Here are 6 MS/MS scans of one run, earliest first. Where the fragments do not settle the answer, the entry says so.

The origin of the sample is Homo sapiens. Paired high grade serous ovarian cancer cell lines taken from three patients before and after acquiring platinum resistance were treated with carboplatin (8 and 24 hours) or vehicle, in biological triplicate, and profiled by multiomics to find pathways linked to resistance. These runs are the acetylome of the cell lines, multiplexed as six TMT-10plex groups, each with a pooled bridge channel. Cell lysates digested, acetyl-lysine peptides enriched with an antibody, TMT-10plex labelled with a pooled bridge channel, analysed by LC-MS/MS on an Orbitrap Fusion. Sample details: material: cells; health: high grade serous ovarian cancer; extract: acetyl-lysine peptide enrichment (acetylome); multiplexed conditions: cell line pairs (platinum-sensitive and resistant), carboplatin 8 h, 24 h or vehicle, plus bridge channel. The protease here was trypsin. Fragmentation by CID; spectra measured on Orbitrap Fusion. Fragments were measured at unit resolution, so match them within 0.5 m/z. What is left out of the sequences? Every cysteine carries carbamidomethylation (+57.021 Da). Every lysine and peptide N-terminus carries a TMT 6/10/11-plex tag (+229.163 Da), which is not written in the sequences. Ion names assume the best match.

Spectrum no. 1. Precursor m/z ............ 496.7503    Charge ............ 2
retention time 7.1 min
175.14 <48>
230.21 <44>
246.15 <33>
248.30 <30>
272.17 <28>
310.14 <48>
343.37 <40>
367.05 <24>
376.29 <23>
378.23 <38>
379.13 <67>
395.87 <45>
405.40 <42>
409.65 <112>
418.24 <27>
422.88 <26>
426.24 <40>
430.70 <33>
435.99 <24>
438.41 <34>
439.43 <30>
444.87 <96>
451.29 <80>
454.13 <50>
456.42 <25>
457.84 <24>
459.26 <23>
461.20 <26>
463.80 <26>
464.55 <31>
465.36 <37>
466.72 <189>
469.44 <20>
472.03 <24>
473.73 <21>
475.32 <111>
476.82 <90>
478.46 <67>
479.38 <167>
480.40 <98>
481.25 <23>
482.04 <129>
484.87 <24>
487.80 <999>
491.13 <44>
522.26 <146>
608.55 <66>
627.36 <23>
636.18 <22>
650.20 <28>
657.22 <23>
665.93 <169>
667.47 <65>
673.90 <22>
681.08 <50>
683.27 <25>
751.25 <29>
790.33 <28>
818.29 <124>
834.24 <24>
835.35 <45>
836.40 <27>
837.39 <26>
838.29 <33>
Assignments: none
Suggested sequence: not identified

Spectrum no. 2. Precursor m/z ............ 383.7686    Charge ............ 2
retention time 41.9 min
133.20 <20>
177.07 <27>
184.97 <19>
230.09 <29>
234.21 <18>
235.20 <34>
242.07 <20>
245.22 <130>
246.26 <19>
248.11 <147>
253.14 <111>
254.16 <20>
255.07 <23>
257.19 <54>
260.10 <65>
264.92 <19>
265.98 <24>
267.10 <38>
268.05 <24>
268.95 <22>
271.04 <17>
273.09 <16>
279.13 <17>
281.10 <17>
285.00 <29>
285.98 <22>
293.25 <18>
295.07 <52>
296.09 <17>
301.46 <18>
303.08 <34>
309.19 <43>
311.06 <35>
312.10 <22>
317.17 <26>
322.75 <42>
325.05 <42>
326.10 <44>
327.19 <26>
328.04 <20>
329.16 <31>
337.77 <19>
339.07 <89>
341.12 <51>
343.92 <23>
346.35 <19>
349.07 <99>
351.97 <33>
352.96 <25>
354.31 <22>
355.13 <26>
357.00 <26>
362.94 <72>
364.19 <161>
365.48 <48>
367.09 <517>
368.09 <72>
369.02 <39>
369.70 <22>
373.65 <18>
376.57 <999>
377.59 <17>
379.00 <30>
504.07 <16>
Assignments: none
Suggested sequence: no confident match

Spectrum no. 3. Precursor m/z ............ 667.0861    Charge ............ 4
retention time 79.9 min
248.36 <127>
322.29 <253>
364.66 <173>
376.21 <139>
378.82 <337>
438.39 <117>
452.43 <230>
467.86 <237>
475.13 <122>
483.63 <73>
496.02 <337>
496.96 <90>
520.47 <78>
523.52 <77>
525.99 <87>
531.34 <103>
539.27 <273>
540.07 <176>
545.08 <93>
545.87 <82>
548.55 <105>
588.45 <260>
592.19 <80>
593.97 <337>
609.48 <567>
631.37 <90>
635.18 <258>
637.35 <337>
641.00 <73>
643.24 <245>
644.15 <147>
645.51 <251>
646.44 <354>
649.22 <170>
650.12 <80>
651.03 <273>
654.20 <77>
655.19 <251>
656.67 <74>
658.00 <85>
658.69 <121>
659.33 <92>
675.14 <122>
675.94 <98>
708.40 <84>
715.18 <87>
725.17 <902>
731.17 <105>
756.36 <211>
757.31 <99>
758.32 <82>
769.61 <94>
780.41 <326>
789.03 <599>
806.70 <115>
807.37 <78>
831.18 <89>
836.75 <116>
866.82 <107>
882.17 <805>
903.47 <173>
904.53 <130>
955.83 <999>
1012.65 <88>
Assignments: none
Suggested sequence: no reliable match

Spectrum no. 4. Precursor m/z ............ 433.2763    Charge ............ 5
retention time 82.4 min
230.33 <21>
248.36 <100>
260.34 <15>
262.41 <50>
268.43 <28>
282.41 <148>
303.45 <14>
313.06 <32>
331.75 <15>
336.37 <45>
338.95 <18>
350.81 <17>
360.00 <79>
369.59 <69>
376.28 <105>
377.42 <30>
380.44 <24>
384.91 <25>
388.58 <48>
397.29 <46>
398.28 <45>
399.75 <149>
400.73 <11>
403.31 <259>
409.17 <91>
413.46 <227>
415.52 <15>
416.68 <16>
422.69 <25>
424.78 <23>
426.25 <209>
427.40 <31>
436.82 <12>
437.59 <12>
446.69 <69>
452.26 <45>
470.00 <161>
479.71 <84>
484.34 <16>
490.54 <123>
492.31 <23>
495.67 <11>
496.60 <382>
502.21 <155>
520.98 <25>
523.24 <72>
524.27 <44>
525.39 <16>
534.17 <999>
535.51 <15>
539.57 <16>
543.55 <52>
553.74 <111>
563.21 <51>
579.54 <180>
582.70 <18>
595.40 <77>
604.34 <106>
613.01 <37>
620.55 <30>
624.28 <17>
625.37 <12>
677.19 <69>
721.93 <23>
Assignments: none
Suggested sequence: unknown

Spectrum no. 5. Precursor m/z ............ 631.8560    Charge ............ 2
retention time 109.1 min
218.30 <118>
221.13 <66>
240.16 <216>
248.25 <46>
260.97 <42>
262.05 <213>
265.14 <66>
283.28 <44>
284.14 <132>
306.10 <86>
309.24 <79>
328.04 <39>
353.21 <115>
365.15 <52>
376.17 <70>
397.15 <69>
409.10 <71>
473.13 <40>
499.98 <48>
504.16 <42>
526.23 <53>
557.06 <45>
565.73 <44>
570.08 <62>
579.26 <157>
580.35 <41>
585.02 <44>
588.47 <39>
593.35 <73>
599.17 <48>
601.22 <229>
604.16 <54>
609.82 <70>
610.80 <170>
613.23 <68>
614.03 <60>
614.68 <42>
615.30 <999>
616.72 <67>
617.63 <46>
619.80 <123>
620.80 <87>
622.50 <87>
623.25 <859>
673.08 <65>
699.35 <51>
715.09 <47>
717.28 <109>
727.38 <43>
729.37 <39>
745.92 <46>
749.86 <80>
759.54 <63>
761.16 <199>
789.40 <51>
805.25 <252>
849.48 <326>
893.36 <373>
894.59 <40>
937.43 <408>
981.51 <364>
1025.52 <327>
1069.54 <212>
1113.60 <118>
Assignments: none
Suggested sequence: no peptide assigned

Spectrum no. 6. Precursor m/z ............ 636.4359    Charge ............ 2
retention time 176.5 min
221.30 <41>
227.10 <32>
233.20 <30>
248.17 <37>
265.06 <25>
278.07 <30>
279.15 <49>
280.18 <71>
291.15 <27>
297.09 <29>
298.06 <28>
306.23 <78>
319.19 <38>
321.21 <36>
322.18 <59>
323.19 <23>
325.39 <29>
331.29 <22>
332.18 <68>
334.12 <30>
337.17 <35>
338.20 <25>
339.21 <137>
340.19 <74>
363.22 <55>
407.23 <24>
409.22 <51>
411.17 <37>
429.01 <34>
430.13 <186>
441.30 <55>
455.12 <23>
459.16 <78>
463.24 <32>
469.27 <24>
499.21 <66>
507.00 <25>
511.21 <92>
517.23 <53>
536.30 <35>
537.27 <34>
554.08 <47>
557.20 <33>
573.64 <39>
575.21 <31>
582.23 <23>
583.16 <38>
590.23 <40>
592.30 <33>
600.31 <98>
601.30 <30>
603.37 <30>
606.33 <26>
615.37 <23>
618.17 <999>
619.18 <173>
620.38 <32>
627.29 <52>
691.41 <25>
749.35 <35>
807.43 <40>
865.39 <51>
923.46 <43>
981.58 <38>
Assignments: none
Suggested sequence: no reliable match